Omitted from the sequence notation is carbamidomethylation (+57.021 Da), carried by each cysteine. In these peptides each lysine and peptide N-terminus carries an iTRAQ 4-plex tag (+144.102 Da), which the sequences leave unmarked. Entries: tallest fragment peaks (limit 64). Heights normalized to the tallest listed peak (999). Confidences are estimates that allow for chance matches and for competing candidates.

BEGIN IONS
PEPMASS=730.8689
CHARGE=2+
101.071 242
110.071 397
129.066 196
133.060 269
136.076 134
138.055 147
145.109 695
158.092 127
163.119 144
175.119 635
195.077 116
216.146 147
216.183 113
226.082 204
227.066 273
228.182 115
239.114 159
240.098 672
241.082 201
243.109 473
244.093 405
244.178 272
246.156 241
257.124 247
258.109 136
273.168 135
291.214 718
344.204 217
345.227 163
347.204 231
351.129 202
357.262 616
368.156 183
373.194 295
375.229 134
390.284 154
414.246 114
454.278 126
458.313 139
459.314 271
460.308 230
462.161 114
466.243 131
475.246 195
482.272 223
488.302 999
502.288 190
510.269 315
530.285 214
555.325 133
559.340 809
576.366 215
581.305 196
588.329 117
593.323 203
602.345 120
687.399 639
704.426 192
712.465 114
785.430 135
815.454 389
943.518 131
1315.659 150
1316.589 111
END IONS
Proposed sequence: VLMAQQQQEQN - near certain
Modifications: only the fixed ones
Cleavages seen: 8 of 10
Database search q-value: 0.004
Species: Mus musculus
Peptide ends: one end was not made by the enzyme
Residues whose order the peaks leave open: Q8-Q10
Fragment matches:
133.060 → y1
244.178 → b1
357.262 → b2
488.302 → b3
559.340 → b4
687.399 → b5
815.454 → b6
943.518 → b7
243.109 → y2-H2O
244.093 → y2-NH3
216.183 → a1
460.308 → a3
101.071 → Q immonium
145.109 → whole tag

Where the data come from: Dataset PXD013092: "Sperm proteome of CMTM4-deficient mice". The origin of the sample is Mus musculus. Sample conditions: material: sperm; itraq mix: Cmtm4 knockout and wild type. Protease: trypsin. Note that the instrument was Q Exactive.